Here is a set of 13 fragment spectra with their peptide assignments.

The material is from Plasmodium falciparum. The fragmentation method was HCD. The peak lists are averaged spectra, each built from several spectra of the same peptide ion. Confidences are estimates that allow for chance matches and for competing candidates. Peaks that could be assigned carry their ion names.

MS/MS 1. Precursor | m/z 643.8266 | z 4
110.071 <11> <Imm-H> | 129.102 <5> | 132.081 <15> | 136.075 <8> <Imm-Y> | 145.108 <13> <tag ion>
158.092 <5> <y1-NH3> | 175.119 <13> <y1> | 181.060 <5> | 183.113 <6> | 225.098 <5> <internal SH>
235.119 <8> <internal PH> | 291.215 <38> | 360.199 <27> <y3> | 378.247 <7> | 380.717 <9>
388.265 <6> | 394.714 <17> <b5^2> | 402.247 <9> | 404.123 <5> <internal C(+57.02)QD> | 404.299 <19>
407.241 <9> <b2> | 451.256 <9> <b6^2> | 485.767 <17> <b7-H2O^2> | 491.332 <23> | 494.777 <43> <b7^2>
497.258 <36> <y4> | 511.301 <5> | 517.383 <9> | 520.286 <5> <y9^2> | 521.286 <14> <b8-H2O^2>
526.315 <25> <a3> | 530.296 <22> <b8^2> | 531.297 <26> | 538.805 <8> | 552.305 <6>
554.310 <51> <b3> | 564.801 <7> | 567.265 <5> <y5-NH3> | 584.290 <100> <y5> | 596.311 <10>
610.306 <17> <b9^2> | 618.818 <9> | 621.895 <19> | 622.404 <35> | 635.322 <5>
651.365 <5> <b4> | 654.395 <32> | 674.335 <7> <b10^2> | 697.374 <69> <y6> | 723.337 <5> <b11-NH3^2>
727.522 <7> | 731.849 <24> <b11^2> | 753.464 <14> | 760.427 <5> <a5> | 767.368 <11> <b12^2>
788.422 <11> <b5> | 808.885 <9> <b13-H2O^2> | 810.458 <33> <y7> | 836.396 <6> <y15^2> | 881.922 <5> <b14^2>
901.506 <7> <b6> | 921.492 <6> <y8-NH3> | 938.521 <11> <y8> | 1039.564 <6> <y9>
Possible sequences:
- (+144.10)-VYFPHLSAC(+57.02)QDATQLLSHGQR, probability 99%
Mods: an iTRAQ 4-plex tag on the N-terminus and carbamidomethylation on C9

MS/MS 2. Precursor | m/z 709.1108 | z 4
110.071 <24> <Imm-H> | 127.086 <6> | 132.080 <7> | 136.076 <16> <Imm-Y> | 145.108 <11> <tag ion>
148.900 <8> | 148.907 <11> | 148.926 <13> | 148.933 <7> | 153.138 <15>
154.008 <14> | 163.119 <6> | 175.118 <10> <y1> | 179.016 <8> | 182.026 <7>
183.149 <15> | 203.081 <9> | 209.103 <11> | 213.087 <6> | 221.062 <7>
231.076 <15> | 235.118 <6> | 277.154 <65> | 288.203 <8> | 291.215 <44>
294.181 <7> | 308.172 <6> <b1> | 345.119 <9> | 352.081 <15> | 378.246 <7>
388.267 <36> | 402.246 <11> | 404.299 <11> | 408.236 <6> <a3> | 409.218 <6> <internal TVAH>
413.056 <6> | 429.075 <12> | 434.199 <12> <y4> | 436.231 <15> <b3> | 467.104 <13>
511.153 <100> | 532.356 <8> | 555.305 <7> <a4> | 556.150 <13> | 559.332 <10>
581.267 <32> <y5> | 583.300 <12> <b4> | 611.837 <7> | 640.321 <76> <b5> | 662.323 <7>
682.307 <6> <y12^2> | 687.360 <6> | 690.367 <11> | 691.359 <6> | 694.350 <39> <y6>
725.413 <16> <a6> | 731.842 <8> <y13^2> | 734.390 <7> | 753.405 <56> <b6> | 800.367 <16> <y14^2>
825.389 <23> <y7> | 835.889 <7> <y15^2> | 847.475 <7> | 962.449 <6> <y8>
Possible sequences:
- (+144.10)-YGAFGLPITVAHVDGQTHMLFGSDR, probability 99%
Mods: an iTRAQ 4-plex tag on the N-terminus

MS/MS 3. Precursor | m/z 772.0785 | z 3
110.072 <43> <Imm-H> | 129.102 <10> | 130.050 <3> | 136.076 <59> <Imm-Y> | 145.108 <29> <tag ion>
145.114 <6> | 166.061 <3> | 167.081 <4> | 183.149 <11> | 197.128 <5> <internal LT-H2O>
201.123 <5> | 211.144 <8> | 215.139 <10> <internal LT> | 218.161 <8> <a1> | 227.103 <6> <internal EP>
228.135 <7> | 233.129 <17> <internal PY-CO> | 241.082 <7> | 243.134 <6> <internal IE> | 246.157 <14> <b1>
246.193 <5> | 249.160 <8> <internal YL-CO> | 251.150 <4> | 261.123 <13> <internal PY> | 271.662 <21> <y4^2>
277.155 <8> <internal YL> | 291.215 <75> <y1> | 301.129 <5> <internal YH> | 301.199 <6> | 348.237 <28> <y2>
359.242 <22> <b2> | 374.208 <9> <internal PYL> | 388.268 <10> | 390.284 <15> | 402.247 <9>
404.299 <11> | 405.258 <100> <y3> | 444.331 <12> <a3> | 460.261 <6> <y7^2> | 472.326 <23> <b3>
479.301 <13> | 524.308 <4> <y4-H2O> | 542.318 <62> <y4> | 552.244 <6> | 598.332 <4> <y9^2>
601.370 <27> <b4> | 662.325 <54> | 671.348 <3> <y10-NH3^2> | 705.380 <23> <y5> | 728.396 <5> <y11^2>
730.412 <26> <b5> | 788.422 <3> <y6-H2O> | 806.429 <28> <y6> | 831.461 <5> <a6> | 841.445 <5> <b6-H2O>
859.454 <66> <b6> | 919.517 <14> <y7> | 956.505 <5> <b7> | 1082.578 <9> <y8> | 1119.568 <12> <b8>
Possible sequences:
- (+144.10)-TLIEEEPYLYLTYHGGK(+144.10), probability 99%
Mods: an iTRAQ 4-plex tag on the N-terminus and an iTRAQ 4-plex tag on K17

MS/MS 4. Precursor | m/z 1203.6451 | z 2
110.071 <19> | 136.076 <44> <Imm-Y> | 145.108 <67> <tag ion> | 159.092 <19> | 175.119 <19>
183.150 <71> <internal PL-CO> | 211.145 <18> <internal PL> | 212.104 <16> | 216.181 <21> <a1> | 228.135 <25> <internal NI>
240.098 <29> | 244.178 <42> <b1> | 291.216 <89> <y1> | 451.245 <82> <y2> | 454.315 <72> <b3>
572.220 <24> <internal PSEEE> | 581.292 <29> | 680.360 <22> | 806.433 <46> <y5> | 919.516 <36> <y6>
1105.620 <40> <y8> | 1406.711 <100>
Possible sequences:
- (+144.10)-VPLPSEEEIYSVLQNIC(+57.02)K(+144.10), probability 90%
Mods: an iTRAQ 4-plex tag on the N-terminus, carbamidomethylation on C17 and an iTRAQ 4-plex tag on K18

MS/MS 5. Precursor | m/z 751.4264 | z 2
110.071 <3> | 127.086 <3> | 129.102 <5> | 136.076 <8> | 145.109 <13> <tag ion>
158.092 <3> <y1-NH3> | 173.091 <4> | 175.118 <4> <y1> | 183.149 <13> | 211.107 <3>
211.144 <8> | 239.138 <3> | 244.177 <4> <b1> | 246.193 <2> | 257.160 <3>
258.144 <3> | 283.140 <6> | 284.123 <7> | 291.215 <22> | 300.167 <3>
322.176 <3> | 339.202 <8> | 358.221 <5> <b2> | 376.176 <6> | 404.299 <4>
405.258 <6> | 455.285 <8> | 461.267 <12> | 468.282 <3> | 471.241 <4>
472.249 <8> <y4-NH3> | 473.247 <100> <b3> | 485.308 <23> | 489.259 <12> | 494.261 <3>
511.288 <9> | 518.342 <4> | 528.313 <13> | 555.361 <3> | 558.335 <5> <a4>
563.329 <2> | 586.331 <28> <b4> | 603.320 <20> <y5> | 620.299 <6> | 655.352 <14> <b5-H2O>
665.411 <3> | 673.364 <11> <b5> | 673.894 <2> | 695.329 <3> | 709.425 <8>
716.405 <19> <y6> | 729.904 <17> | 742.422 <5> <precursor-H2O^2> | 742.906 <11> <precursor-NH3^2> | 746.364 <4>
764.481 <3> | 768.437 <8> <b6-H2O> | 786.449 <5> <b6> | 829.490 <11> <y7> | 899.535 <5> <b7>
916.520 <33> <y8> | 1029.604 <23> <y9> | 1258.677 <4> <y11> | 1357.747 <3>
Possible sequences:
- (+144.10)-VNDLSLINNISR, probability 99%
Mods: an iTRAQ 4-plex tag on the N-terminus

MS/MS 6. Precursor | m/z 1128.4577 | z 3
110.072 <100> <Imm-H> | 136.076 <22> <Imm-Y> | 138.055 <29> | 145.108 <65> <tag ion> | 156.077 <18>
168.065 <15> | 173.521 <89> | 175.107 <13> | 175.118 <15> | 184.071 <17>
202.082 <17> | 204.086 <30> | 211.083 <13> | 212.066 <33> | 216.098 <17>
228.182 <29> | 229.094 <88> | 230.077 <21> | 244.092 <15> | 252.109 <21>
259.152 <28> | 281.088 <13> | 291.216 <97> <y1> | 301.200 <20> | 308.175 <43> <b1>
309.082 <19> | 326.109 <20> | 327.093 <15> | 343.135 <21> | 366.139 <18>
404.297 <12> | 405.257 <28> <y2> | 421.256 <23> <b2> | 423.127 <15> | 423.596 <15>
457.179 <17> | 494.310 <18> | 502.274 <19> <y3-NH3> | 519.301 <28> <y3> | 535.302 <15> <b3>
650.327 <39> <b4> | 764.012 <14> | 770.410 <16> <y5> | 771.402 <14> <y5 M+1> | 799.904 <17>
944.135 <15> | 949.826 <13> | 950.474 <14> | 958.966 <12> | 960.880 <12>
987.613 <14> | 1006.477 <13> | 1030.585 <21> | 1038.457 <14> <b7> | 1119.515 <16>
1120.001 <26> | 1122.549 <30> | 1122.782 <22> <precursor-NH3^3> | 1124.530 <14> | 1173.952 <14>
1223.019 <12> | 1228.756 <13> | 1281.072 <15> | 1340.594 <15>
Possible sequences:
- (+144.10)-YINDC(+57.02)IDNEC(+57.02)SDNHNNEC(+57.02)SDNHNNK(+144.10), probability 90%
Mods: an iTRAQ 4-plex tag on the N-terminus, carbamidomethylation on C5, carbamidomethylation on C10, carbamidomethylation on C18 and an iTRAQ 4-plex tag on K25

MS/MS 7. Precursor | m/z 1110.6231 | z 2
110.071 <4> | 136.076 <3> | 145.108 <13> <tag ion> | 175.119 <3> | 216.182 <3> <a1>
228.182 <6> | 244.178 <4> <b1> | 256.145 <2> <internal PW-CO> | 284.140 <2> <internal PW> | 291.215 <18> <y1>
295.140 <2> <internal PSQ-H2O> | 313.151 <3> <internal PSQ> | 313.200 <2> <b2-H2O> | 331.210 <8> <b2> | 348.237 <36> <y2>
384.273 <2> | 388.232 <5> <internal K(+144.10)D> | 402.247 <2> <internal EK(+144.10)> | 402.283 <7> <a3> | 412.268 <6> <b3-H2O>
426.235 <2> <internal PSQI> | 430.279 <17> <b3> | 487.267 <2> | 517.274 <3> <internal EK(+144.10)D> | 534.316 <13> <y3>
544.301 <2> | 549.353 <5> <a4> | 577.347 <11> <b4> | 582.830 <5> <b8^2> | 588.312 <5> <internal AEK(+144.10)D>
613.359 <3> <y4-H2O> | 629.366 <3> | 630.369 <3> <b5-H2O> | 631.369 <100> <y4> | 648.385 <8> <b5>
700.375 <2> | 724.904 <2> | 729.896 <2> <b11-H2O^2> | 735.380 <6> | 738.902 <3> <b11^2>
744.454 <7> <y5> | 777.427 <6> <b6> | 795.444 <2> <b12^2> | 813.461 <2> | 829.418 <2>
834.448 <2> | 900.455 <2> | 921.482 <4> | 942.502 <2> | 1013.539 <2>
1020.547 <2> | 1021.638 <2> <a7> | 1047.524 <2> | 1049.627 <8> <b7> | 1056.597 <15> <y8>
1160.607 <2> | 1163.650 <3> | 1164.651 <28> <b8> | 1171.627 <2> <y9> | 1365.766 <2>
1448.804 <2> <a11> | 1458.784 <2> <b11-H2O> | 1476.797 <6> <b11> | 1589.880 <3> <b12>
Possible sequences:
- (+144.10)-VSVFAEK(+144.10)DPSQIPWGK(+144.10), probability 99%
Mods: an iTRAQ 4-plex tag on the N-terminus, an iTRAQ 4-plex tag on K7 and an iTRAQ 4-plex tag on K16

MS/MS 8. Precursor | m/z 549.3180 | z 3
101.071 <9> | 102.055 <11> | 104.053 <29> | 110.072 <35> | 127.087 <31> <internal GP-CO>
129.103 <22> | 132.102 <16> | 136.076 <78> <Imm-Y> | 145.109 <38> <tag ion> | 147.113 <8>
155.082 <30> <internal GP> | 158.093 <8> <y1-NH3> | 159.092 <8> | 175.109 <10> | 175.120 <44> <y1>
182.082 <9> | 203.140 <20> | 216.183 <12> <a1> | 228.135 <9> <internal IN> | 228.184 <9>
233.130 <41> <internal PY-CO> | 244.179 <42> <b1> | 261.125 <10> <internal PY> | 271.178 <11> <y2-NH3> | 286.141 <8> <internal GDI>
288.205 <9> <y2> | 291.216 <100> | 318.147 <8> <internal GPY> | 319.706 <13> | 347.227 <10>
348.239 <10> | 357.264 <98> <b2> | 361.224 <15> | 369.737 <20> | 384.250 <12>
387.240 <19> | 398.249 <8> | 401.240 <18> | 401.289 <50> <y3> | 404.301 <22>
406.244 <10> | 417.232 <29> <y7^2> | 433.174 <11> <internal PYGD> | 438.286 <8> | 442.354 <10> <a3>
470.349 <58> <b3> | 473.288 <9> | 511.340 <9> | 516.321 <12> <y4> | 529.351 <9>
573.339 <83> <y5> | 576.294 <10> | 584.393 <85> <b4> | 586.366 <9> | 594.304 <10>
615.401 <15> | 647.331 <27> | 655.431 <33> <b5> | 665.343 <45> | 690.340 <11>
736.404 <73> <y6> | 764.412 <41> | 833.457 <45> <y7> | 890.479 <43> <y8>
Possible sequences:
- (+144.10)-VIINATGPYGDIIR, probability 99%
Mods: an iTRAQ 4-plex tag on the N-terminus

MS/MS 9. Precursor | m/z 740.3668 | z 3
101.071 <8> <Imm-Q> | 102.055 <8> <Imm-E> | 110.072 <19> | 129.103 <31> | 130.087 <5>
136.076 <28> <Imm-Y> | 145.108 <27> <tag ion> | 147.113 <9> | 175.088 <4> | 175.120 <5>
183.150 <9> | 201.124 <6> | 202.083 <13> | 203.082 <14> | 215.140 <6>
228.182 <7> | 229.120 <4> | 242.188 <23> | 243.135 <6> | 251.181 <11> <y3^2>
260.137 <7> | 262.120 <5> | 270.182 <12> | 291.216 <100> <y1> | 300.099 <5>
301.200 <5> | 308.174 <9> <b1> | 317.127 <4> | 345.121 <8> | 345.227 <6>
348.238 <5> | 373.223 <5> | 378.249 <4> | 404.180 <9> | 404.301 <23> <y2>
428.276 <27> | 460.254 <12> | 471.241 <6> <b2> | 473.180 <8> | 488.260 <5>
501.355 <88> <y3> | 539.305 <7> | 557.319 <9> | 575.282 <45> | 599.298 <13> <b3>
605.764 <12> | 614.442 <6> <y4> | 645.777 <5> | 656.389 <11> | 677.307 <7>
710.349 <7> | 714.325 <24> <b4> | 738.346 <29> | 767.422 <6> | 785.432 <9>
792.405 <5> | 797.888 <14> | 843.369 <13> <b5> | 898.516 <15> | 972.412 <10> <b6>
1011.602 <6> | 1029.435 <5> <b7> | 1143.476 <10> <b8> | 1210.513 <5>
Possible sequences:
- (+144.10)-YYQDEEGNFNSNIPIK(+144.10), probability 99%
Mods: an iTRAQ 4-plex tag on the N-terminus and an iTRAQ 4-plex tag on K16

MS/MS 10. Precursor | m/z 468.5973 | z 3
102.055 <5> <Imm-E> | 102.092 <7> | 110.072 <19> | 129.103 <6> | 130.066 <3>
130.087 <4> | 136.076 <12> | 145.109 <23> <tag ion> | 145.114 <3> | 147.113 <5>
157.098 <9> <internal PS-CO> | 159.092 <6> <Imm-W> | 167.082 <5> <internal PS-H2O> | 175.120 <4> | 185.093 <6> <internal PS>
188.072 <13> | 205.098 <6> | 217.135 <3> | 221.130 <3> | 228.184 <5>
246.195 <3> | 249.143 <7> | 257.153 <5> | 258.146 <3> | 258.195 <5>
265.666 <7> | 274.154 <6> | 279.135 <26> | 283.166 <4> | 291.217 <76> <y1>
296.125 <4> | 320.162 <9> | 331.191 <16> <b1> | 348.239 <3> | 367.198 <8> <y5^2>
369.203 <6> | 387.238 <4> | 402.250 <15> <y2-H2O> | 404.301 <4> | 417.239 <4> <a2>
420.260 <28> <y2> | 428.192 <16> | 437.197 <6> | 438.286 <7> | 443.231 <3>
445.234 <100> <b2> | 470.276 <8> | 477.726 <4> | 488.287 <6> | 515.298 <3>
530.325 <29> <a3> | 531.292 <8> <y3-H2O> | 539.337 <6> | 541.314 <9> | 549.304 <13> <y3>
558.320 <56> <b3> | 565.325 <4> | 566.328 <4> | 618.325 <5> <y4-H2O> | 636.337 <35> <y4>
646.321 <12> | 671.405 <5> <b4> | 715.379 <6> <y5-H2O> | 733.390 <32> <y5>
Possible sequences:
- (+144.10)-WNILPSEEK(+144.10), probability 99%
Mods: an iTRAQ 4-plex tag on the N-terminus and an iTRAQ 4-plex tag on K9

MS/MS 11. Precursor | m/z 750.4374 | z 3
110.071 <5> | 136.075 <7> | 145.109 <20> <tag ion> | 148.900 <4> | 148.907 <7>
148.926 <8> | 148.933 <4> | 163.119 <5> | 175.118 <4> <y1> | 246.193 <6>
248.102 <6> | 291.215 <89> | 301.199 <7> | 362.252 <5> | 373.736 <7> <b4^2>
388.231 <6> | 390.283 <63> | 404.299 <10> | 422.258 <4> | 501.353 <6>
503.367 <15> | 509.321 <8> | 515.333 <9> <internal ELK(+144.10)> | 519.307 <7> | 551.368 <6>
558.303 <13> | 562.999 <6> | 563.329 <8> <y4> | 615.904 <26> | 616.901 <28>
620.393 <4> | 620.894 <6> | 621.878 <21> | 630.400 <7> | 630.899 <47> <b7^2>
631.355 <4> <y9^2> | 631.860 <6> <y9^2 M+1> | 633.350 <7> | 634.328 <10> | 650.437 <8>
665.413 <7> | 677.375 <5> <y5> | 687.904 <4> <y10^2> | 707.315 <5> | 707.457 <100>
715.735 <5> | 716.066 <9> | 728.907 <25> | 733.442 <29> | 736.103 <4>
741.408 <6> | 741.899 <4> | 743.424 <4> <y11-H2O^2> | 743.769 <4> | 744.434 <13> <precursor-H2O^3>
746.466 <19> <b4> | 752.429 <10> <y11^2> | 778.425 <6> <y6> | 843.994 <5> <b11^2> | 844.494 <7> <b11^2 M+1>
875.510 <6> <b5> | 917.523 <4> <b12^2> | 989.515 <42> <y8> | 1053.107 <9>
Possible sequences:
- (+144.10)-TIK(+144.10)DELK(+144.10)PNTNFIQR, probability 99%
Mods: an iTRAQ 4-plex tag on the N-terminus, an iTRAQ 4-plex tag on K3 and an iTRAQ 4-plex tag on K7

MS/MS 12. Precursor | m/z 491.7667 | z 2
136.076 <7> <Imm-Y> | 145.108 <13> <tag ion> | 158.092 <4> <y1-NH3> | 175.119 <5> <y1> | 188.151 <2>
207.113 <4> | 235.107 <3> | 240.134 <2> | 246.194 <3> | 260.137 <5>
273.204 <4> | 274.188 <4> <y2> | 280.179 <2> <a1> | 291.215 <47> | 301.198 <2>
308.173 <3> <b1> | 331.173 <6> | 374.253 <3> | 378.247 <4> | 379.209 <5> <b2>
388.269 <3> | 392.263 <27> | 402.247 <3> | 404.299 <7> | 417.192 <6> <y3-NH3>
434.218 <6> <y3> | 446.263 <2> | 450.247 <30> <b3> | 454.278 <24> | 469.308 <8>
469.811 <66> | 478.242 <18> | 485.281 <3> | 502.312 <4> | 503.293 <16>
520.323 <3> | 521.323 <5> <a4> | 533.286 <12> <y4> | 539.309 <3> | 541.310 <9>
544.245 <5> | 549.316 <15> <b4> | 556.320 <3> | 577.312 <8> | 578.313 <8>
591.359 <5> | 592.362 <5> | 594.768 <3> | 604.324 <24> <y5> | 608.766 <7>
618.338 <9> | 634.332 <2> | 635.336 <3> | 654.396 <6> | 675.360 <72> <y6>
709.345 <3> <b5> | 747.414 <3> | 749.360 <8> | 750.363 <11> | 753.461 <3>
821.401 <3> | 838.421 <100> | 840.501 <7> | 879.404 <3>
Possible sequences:
- (+144.10)-YAAVC(+57.02)VR, probability 99%
Mods: an iTRAQ 4-plex tag on the N-terminus and carbamidomethylation on C5

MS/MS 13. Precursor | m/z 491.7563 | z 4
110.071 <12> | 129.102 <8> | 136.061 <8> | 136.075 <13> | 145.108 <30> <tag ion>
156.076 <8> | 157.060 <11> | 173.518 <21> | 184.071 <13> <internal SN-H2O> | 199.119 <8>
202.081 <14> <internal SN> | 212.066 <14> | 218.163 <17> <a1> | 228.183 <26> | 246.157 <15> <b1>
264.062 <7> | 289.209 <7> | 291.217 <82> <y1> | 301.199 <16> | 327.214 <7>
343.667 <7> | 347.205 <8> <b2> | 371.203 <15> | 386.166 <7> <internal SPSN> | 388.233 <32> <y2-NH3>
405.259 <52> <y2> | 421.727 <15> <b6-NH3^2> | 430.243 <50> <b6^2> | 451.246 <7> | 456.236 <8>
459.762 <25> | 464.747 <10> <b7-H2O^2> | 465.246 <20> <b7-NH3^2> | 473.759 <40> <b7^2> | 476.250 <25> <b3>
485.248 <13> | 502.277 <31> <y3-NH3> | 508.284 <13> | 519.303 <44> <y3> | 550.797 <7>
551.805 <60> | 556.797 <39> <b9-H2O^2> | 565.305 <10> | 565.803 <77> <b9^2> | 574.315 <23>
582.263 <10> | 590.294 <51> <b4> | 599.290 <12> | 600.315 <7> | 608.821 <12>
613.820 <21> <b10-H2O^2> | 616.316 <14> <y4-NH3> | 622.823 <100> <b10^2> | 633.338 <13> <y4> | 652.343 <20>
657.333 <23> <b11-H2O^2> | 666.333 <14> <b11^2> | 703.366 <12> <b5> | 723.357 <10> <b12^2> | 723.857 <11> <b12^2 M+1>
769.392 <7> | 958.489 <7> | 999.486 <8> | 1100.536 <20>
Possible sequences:
- (+144.10)-TTENIRSPSNSNNNK(+144.10), probability 99%
Mods: an iTRAQ 4-plex tag on the N-terminus and an iTRAQ 4-plex tag on K15